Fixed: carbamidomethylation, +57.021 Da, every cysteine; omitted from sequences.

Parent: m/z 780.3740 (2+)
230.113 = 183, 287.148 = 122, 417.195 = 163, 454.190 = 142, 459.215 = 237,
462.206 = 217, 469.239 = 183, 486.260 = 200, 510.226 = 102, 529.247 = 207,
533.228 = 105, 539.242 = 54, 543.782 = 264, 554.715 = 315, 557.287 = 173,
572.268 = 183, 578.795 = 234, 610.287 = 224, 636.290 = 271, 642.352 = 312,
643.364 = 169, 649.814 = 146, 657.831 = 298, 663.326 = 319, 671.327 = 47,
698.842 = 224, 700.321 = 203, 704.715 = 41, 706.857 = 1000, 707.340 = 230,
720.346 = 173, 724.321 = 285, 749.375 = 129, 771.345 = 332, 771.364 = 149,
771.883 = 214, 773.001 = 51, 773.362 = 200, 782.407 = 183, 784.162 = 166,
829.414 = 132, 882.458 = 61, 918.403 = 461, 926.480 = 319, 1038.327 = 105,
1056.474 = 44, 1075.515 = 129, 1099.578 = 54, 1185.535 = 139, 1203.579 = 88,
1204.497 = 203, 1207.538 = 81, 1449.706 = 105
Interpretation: IDKEGVFHTQWAE
Reliability: 0.99
Other contenders: n/a
Molecular formula: C71H102N18O22; Precursor error: -5.2 ppm; Matched intensity: 36%; Species: Flavobacterium johnsoniae; Residues whose order the peaks leave open: I1-E4, G5-V6, Q10-W11
Labelled peaks: [(469.239, "b(4)-NH3"), (486.260, "b(4)"), (529.247, "y(9)-NH3++"), (533.228, "y(4)"), (642.352, "b(6)"), (671.327, "b(11)++"), (706.857, "b(12)++"), (771.345, "y(6)"), (771.364, "precursor-H2O++"), (771.883, "precursor-NH3++"), (918.403, "y(7)"), (926.480, "b(8)"), (1056.474, "y(9)-H2O"), (1185.535, "y(10)-H2O")]

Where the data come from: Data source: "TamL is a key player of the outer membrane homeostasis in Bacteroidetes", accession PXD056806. Sample source (organism): Flavobacterium johnsoniae. Experimental condition: medium: CYE medium. The sample was digested using trypsin. Instrument of acquisition: timsTOF Pro.